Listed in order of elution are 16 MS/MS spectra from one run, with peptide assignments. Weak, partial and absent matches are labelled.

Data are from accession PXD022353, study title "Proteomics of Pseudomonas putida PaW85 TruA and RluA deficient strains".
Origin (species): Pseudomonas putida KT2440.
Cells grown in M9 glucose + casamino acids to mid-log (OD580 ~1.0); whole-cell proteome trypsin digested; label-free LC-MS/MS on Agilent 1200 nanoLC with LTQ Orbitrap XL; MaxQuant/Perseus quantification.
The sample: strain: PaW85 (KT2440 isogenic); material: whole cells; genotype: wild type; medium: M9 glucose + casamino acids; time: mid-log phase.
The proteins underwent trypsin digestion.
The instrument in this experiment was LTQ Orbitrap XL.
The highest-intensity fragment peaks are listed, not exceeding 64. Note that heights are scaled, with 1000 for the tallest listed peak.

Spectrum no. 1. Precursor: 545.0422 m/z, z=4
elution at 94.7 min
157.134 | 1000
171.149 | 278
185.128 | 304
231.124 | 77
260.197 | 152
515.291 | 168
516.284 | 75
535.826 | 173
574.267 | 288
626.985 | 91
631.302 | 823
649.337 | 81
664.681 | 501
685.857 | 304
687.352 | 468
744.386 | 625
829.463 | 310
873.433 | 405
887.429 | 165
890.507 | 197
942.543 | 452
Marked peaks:
157.134 → a2
664.681 → y17 3+
185.128 → b2
685.857 → y12 2+
515.291 → y9 2+
626.985 → y16 3+
649.337 → y5
Plausible peptides:
1. ALLNEKHPEDGPLLKENMK isolated at M+1 - 0.90
Intensity explained: 35%; Protein: Ribosomal RNA large subunit methyltransferase J (rlmJ, Q88D82); Neutral mass: 2176.140 Da (M+1 peak); Order not shown by the fragments: A1-L2, N4-H7, P8-D10, G11-L14, K15-K19

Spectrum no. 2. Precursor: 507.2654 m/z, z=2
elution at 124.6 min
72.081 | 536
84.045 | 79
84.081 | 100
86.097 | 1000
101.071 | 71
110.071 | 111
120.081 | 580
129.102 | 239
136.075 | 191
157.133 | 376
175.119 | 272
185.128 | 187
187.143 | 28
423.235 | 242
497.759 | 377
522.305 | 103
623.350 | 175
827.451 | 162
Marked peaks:
120.081 → immonium F
72.081 → immonium V
497.759 → parent-H2O 2+
175.119 → y1
423.235 → y3
623.350 → y5
522.305 → y4
84.045 → immonium Q-NH3
101.071 → a1
Plausible peptides:
1. QGGFTVFTR isolated at M+1 - 0.99
Intensity explained: 50%; Protein: Lipoprotein (PP_5648, A0A140FWK0); Neutral mass: 1012.516 Da (M+1 peak); Order not shown by the fragments: Q1-F4, F7-T8

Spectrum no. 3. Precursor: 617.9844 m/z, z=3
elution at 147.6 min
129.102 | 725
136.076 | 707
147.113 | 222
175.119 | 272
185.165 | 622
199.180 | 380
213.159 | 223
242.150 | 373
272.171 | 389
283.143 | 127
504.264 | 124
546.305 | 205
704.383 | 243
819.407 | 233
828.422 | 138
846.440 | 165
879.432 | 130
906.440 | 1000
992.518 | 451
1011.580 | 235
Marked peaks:
906.440 → y8
129.102 → y1-H2O
185.165 → a2
704.383 → y6
819.407 → y7
213.159 → b2
147.113 → y1
846.440 → b8
828.422 → b8-H2O
504.264 → y4
Plausible peptides:
1. LVMKDGTTVSDSLDELK isolated at M+1 - 0.60
2. LVMKEGSTVSDSLDELK isolated at M+1 - 0.20
3. LVM(+15.99)KEGTAVSDSLDELK isolated at M+1 - 0.10
Neutral mass: 1850.931 Da (M+1 peak)

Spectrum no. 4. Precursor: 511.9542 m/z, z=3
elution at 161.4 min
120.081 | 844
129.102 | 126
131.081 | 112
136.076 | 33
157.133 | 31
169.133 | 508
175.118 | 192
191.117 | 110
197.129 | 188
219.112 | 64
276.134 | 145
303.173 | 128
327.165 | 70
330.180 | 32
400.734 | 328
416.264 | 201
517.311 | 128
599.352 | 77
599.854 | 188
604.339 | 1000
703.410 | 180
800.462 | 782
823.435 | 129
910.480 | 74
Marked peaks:
604.339 → y6
120.081 → immonium F
800.462 → y8
169.133 → int PV-CO
400.734 → y8 2+
416.264 → y4
175.118 → y1
197.129 → int PV
703.410 → y7
276.134 → int FQ
517.311 → y5
131.081 → a2
191.117 → int AF-CO
219.112 → int AF
Plausible peptides:
1. SAFQSVIPVSTGLAR isolated at M+1 - 0.90
Intensity explained: 84%; Protein: Erythrose-4-phosphate dehydrogenase (epd, Q88D63); Neutral mass: 1532.841 Da (M+1 peak); Order not shown by the fragments: S1-I7, G12-A14

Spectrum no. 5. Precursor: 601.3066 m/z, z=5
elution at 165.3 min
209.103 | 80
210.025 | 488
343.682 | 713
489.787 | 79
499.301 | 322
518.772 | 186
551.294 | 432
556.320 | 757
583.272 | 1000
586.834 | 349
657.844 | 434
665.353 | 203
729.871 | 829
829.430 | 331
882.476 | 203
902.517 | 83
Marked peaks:
729.871 → b13 2+
556.320 → y5
551.294 → b10 2+
829.430 → y7
499.301 → y4
665.353 → b12 2+
Plausible peptides:
1. TGRSPADRFIVEEPSTQDAISWGPINR isolated at M+3 - 0.60
Neutral mass: 3001.497 Da (M+3 peak)

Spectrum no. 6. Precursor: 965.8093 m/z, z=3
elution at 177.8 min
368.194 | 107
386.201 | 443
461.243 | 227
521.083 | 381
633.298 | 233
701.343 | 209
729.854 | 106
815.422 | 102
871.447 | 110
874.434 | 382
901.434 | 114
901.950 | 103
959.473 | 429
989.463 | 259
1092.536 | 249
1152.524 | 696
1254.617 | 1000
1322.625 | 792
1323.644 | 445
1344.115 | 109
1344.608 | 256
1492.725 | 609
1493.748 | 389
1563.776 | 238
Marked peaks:
1254.617 → y23 2+
1322.625 → y12
1152.524 → y10
1492.725 → y14
386.201 → b3
959.473 → parent-NH3 3+
874.434 → y8
989.463 → y9
1092.536 → b9
1563.776 → y15
633.298 → y6
461.243 → y4
701.343 → b12 2+
901.434 → y17 2+
871.447 → b16 2+
368.194 → b3-H2O
729.854 → b13 2+
Plausible peptides:
1. KEQPFAYIDTHAGLGLYDLQGDQASR isolated at M+2 - 0.85
2. KEQPFAYLDTHAGIGLYDLQGDQASR isolated at M+2 - 0.05
Intensity explained: 78%; Protein: Ribosomal RNA large subunit methyltransferase J (rlmJ, Q88D82); Neutral mass: 2894.406 Da (M+2 peak); Order not shown by the fragments: K1-Q3, P4-D9, T10-H11, G15-L16, L19-Q20, G21-D22, Q23-R26

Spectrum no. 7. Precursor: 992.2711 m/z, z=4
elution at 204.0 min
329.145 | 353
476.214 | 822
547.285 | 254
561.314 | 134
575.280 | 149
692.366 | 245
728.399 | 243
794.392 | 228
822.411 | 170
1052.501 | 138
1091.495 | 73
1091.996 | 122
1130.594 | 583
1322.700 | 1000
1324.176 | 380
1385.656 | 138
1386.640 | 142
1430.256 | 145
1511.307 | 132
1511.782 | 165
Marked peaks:
1322.700 → y24 2+
476.214 → b4
1130.594 → y31 3+
329.145 → int VND
547.285 → a5
692.366 → y6
575.280 → b5
1511.307 → y27 2+
Plausible peptides:
1. FVNDVPTGIYTIPEISSIGKNEQELTQAKVPYEVGK isolated at M+2 - 0.60
Neutral mass: 3965.055 Da (M+2 peak)

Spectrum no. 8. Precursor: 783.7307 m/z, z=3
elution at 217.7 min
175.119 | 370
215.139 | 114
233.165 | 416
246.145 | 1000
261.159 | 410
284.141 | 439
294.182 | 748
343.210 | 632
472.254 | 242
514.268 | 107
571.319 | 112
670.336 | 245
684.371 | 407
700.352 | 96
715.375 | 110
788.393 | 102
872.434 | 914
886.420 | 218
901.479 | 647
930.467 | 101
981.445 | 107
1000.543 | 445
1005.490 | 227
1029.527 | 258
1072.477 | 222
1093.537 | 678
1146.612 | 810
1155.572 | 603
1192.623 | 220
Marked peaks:
872.434 → b8
294.182 → y2
1093.537 → y9
1155.572 → b10
684.371 → y6
1192.623 → y10
514.268 → y4
930.467 → y8
700.352 → b12-H2O 2+
Plausible peptides:
1. TKVDVDVDPWVYM(+15.99)VGLGYKF isolated at M+2 - 0.85
2. TKVDVDVDPWVYM(+15.99)VGIGYKF isolated at M+2 - 0.05
Intensity explained: 35%; Protein: Outer membrane protein OprG (oprG, Q88QI8); Neutral mass: 2348.170 Da (M+2 peak); Order not shown by the fragments: T1-D8, P9-W10, M13-V14, G15-L16, G17-Y18, K19-F20

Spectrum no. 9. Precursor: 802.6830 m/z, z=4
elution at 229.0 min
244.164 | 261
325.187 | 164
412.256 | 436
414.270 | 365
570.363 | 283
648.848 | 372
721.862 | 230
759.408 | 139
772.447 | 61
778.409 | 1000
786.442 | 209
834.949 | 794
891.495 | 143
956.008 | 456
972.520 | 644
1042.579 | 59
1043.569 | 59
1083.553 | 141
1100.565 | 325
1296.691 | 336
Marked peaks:
778.409 → b14 2+
834.949 → b15 2+
972.520 → y10
956.008 → b17 2+
412.256 → y4
648.848 → y13 2+
1296.691 → y13
1100.565 → y11
244.164 → y2
721.862 → b13 2+
786.442 → y8
325.187 → int PVQ
891.495 → b16 2+
1083.553 → y11-NH3
Plausible peptides:
1. IFKN(+0.98)DAEPRDIAAIILEPVQGEGGFLPAPK isolated at M+1 - 0.90
Intensity explained: 85%; Protein: 5-aminovalerate aminotransferase DavT (davT, Q88RB9); Neutral mass: 3206.703 Da (M+1 peak); Order not shown by the fragments: I1-A13, P18-V19, G21-E22, G23-L26, P27-A28, P29-K30

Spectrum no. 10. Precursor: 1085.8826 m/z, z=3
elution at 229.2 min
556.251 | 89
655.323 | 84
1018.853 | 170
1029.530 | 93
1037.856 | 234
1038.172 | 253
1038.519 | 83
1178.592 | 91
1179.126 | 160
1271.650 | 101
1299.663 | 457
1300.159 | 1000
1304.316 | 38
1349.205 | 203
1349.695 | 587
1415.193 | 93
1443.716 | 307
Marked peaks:
1300.159 → y24 2+
1349.695 → y25 2+
1443.716 → y27 2+
1037.856 → y30 3+
1018.853 → y29 3+
1179.126 → y21 2+
1271.650 → y23 2+
1029.530 → y18 2+
1415.193 → y26 2+
556.251 → b7
655.323 → b8
Plausible peptides:
1. AAGPAGMVGGQAIDLGSVGLKLDQQALEFM(+15.99)HR isolated at M+2 - 0.60
Neutral mass: 3254.626 Da (M+2 peak)

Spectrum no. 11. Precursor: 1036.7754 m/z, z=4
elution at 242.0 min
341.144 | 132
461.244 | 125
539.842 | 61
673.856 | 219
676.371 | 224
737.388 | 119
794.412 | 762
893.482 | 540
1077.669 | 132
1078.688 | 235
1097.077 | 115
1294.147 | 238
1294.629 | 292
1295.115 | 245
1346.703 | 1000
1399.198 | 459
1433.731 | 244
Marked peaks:
1346.703 → y13
794.412 → y7
893.482 → y8
1399.198 → b26 2+
1294.629 → y24-H2O 2+
1295.115 → y24-NH3 2+
673.856 → y13 2+
341.144 → int PGDA
461.244 → y4
737.388 → y6
Plausible peptides:
1. TGKRGDIQIQGVGNLLTQMAGC(+57.02)C(+57.02)QPLPGDAIVGYITQGR isolated at M+1 - 0.50
2. TGKRGDIQIQGVGN(+0.98)LLTQMAGC(+57.02)C(+57.02)QPLPGDAIVGYITQGR - 0.05
Neutral mass: 4143.072 Da (M+1 peak)

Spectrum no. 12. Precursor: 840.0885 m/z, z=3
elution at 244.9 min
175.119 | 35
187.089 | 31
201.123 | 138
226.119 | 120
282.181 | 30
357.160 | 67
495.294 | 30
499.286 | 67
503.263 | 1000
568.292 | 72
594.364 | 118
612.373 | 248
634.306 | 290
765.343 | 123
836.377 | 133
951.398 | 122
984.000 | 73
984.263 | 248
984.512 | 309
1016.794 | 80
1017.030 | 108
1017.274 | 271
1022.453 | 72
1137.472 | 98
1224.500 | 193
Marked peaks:
503.263 → y4
634.306 → y5
612.373 → b6
1224.500 → y11
201.123 → b2
836.377 → y7
765.343 → y6
951.398 → y8
226.119 → int PQ
594.364 → b6-H2O
1137.472 → y10
568.292 → int PIEVE
1022.453 → y9
357.160 → int MPQ
499.286 → b5
282.181 → b3-H2O
Plausible peptides:
1. VTVAQLPIEVELSDADAMMPQMK isolated at M+2 - 0.70
2. VTVAQLPLEVELSDADAMMPQMK isolated at M+2 - 0.30
Neutral mass: 2517.244 Da (M+2 peak)

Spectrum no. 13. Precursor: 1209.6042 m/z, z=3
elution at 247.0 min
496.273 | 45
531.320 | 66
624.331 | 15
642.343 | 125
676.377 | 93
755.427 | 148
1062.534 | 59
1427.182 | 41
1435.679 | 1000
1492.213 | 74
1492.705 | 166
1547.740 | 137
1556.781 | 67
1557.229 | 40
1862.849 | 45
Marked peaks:
1435.679 → y27 2+
1492.705 → y28 2+ isotope
755.427 → b7
1547.740 → b30 2+
642.343 → b6
1492.213 → y28 2+
531.320 → y4
496.273 → b5-H2O
1427.182 → y27-NH3 2+
624.331 → b6-H2O
Plausible peptides:
1. VEATLQIPGGEVVANAEHEDMYAAIDALADKLDR isolated at M+2 - 0.60
Neutral mass: 3625.791 Da (M+2 peak)

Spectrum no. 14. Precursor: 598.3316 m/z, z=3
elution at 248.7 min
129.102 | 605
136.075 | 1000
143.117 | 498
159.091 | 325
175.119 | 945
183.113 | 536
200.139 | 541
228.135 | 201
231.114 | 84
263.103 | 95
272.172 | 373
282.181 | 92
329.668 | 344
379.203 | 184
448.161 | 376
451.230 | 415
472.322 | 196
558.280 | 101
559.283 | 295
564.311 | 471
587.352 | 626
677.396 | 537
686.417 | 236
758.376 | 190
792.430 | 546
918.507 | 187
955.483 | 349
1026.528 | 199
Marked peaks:
175.119 → y1
587.352 → y5
200.139 → a2
451.230 → int VHDV
329.668 → b6-H2O 2+
686.417 → y6
228.135 → b2
472.322 → y4
758.376 → b7-NH3
918.507 → y8
379.203 → b7-H2O 2+
Plausible peptides:
1. QVPVHDVVTMVDALLR isolated at M+1 - 0.90
Intensity explained: 39%; Protein: Oxidoreductase, short-chain dehydrogenase/reductase family (PP_2507, Q88JY6); Neutral mass: 1791.973 Da (M+1 peak); Order not shown by the fragments: Q1-V2, P3-V8, T9-M10, A13-L15

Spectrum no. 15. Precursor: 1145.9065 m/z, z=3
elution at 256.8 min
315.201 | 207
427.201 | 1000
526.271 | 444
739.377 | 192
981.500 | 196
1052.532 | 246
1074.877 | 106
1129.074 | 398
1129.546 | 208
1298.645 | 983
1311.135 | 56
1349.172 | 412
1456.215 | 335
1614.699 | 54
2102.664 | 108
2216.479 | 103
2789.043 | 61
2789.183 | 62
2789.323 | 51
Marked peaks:
427.201 → b4
1298.645 → y23 2+
526.271 → b5
1349.172 → y24 2+
1129.074 → y20 2+
315.201 → y3
739.377 → b7
2789.323 → b25-NH3
Plausible peptides:
1. C(+39.99)GIIVNVTPLEPEWEGHVTLEFSNTTTLPAK - 0.35
Neutral mass: 3434.698 Da

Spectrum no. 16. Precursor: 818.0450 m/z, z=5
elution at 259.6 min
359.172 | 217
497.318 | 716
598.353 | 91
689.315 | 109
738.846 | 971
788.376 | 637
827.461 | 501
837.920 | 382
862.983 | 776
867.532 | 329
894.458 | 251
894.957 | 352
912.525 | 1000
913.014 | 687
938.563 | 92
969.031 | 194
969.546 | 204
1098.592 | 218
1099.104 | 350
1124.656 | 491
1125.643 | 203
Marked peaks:
738.846 → b13 2+
497.318 → y4
788.376 → b14 2+
1124.656 → y10
837.920 → b15 2+
894.957 → b16 2+ isotope
867.532 → y8
894.458 → b16 2+
359.172 → b3
938.563 → y9
598.353 → y5
Plausible peptides:
1. VVC(+57.02)LFDTERGPMAVVLVGAM(+15.99)IVASVETVWAGLVTPPKR isolated at M+2 - 0.60
Neutral mass: 4085.189 Da (M+2 peak)